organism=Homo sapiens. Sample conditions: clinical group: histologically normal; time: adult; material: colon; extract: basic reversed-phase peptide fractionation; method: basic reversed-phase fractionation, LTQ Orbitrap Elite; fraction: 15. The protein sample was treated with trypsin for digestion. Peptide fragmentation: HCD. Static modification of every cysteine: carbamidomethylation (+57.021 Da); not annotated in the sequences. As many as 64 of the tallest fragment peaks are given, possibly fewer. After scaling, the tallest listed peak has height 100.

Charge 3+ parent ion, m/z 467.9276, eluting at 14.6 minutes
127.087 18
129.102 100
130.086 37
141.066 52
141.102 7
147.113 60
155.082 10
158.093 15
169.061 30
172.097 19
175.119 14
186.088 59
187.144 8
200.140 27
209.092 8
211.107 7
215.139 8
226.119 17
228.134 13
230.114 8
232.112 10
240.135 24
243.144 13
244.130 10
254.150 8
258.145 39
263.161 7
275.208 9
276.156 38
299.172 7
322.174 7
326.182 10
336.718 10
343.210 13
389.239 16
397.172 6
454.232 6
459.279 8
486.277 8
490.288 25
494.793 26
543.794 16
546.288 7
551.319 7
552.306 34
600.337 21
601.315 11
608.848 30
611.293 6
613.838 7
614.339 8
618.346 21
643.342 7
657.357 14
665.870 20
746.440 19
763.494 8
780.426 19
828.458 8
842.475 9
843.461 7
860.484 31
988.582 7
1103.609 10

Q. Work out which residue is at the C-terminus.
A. The residue is lysine (K).

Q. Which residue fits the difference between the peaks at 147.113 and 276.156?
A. The match is glutamate (E): gap 129.043, residue mass 129.043.

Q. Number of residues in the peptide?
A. Length: 12 residues.

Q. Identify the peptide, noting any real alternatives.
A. ANLDKNKQTLEK (confidence 0.99)

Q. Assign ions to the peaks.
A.
- 147.113: y1
- 276.156: y2
- 389.239: y3
- 490.288: y4
- 618.346: y5
- 746.440: y6
- 860.484: y7
- 988.582: y8
- 494.793: y8++
- 1103.609: y9
- 552.306: y9++
- 608.848: y10++
- 665.870: y11++
- 186.088: b2
- 299.172: b3
- 129.102: y1-H2O
- 130.086: y1-NH3
- 258.145: y2-H2O
- 600.337: y5-H2O
- 601.315: y5-NH3
- 842.475: y7-H2O
- 843.461: y7-NH3
- 486.277: y8-NH3++
- 543.794: y9-NH3++
- 657.357: y11-NH3++
- 169.061: b2-NH3
- 397.172: b4-NH3
- 158.093: a2
- 187.144: internal TL-CO
- 200.140: internal NL-CO
- 215.139: internal TL
- 228.134: internal NL
- 230.114: internal QT
- 243.144: internal KN
- 244.130: internal DK

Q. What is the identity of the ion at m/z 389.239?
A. What appears at m/z 389.239 is y3, namely the last 3 residues (LEK), charge 1+.

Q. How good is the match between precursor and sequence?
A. Calculated m/z 467.9281 implies an error of -1.0 ppm.

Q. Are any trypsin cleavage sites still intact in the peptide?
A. Cleavage did not occur after K5 and K7; the total is 2.

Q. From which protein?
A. Myosin-11 (MYH11, P35749), residues 1220 to 1231.